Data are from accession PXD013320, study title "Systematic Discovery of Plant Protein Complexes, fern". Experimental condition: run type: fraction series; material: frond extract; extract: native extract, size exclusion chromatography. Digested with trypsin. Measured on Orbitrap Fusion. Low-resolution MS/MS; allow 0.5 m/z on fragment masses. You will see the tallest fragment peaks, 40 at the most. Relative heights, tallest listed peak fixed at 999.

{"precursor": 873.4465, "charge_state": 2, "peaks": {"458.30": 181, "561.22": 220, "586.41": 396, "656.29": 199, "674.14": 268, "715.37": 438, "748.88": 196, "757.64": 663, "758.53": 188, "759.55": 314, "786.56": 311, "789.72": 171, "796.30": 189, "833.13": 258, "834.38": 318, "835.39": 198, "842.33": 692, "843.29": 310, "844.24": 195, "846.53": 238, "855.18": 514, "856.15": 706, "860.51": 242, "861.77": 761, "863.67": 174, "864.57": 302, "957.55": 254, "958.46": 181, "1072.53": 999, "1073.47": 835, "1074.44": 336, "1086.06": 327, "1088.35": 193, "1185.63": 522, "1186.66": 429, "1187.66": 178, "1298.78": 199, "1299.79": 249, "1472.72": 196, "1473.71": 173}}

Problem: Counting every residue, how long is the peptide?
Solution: Length: 16 residues.

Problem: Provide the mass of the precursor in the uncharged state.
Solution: It comes to 1744.878 Da, via (m/z − 1.00728) × 2.

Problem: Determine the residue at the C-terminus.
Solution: It is arginine (R).

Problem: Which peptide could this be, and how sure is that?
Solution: TMSQLIDNQEGAAIVR [99%]

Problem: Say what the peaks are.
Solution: [(458.30, "y(4)"), (586.41, "y(6)"), (715.37, "y(7)"), (957.55, "y(9)"), (1072.53, "y(10)"), (1185.63, "y(11)"), (1298.78, "y(12)"), (757.64, "y(14)(2+)"), (561.22, "b(5)"), (1472.72, "b(14)"), (656.29, "b(6)-H2O"), (864.57, "precursor-H2O(2+)"), (958.46, "y(9)+i"), (1073.47, "y(10)+i"), (1186.66, "y(11)+i"), (1473.71, "b(14)+i")]